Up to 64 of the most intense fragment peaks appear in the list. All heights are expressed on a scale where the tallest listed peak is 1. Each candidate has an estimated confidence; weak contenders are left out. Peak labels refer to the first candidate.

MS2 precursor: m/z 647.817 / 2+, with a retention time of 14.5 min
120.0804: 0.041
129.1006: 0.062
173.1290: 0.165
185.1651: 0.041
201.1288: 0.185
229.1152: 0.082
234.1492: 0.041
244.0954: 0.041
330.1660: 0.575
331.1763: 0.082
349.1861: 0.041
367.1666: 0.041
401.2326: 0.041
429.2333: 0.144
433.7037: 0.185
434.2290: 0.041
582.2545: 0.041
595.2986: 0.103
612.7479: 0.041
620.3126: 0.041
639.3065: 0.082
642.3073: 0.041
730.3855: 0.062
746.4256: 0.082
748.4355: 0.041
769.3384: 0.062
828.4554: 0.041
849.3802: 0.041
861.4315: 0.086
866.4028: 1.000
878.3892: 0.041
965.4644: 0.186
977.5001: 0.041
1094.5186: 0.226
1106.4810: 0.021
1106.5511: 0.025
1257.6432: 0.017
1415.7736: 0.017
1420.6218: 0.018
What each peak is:
349.19 y3
769.34 y6
866.40 y7
433.70 y7++
965.46 y8
1094.52 y9
330.17 b3
429.23 b4
331.18 y3-H2O
849.38 y7-NH3
595.30 y10-H2O++
173.13 a2
639.31 parent-NH3++
Likeliest peptide: SLEVPQEYSSR
Assignment confidence: 99%
PTMs: none | Chemical formula: C55H87N15O21 | Theoretical neutral mass: 1293.6201 Da | Cleavages seen: 5 of 10 | Precursor neutral mass: 1293.619 Da | Stretches of unproven order: S1-L2, Q6-Y8, S9-R11

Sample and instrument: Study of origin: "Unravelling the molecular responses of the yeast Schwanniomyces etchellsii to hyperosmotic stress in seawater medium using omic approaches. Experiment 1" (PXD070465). Conditions of this sample: organism: Schwanniomyces etchellsii; strain: CECT 11406; material: yeast cells. Protease for the digest: trypsin. Instrument = TripleTOF 6600+.